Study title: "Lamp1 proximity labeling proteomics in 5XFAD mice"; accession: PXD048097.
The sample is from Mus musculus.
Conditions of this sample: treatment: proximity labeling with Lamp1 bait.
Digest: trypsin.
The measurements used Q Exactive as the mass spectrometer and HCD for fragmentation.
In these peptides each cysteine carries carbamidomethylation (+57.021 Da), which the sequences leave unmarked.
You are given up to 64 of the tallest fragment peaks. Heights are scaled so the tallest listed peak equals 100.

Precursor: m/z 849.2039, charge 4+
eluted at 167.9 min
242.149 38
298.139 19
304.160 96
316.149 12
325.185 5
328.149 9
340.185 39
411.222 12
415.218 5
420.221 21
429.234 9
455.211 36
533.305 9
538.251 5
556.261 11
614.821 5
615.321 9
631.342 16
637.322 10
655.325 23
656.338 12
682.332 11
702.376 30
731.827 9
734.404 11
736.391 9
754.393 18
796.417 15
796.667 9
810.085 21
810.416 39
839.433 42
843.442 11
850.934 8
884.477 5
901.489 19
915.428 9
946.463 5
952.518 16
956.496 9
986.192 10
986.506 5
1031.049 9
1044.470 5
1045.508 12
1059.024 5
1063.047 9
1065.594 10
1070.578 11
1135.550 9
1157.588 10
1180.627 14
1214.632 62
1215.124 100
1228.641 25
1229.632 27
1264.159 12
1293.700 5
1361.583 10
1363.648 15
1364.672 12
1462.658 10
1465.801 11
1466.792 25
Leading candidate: LVPELDTVVPLESSK[Methyl]AYNMLDIIHAVIDER (very weak); else LVPELDTVVPLE[Methyl]SSKAYNMLDIIHAVIDER (very weak)
Positional isomers that this scan does not fully resolve.
Measured neutral mass: 3392.786 Da
Peak labels (top candidate):
298.139	internal DTV-H2O
304.160	y2
316.149	internal DTV
340.185	internal PEL
415.218	internal DTVV
420.221	y7(2+)
429.234	internal LDTV
455.211	internal PELD
533.305	y9(2+)
556.261	internal PELDT
631.342	y5
655.325	internal PELDTV
702.376	y6
810.085	y21(3+)
810.416	y21(3+) iso1
839.433	y7
952.518	y8
1065.594	y9
1157.588	y20-NH3(2+)
1180.627	y10
1214.632	y21(2+)
1215.124	y21(2+) iso1
1264.159	y22(2+)
1293.700	y11